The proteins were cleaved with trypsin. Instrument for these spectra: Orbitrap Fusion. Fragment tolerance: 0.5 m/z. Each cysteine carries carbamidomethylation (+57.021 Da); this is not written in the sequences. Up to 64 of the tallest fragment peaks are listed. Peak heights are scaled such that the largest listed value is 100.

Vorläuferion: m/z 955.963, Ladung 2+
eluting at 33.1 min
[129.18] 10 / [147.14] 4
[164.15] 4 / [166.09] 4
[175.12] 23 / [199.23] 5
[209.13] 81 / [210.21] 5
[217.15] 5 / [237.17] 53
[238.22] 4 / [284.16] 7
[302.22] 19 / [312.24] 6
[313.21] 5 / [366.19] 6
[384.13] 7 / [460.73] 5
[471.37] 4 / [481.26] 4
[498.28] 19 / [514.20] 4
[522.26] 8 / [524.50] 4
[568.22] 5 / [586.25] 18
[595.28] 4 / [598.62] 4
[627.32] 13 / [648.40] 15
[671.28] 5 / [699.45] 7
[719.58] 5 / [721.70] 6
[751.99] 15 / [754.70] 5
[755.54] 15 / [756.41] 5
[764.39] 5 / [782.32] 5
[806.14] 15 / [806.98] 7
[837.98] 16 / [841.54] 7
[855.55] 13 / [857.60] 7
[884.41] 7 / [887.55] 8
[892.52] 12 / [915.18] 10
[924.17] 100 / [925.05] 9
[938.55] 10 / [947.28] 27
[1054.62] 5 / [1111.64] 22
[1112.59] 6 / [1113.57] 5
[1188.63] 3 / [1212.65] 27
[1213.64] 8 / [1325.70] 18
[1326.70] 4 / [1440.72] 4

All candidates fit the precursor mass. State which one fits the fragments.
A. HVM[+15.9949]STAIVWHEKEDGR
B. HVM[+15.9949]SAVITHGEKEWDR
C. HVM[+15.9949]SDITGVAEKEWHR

C, i.e. HVM[+15.9949]SDITGVAEKEWHR.

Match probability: 0.99
Peak annotations:
m/z 209.13: a2
m/z 237.17: b2
m/z 947.28: p-H2O++
m/z 1212.65: y10
m/z 175.12: y1
m/z 1111.64: y9
m/z 498.28: y3
m/z 1325.70: y11
m/z 586.25: b5
m/z 837.98: y14++
m/z 755.54: y5 or y13-H2O++
m/z 627.32: y4
m/z 938.55: b9-H2O or y7-NH3
m/z 1213.64: y10 13C
m/z 887.55: y15++
m/z 384.13: b3
m/z 884.41: y6
m/z 699.45: b6
m/z 312.24: y2
m/z 1112.59: y9 13C
m/z 366.19: b3-H2O
m/z 671.28: a6
m/z 764.39: y13++
m/z 782.32: b7-H2O
m/z 1054.62: y8
m/z 568.22: b5-H2O
m/z 471.37: b4
m/z 1326.70: y11 13C
m/z 1440.72: y12
m/z 481.26: y3-NH3